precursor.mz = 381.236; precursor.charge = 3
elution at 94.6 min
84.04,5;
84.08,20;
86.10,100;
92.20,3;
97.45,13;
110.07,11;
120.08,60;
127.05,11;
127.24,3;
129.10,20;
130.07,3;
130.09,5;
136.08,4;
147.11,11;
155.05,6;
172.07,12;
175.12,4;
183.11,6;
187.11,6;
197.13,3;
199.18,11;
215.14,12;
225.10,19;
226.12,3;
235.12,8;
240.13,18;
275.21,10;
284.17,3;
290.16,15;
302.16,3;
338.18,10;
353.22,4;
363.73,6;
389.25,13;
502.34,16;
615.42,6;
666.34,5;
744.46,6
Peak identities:
ion	m/z
y1 +K	147.11
y2 +K	275.21
y3 +N	389.25
y4 +I	502.34
y5 +I	615.42
y6 +E	744.46
b2 +GN	172.07
y1-H2O	129.10
y1-NH3	130.09
y6-H2O^2+	363.73
b2-NH3	155.05
imm E-H2O	84.04
imm K-NH3	84.08
imm L/I	86.10
Likeliest peptide: GNILEIINKK (confidence 99%)
Mods: none | Chemical formula: C51H92N14O15 | Calculated monoisotopic mass: 1140.6867 Da | Share of listed intensity explained: 50% | Taxon: Plasmodium berghei | Precursor neutral mass: 1140.686 Da

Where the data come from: The protein sample was treated with trypsin for digestion. Recorded on Q Exactive Plus.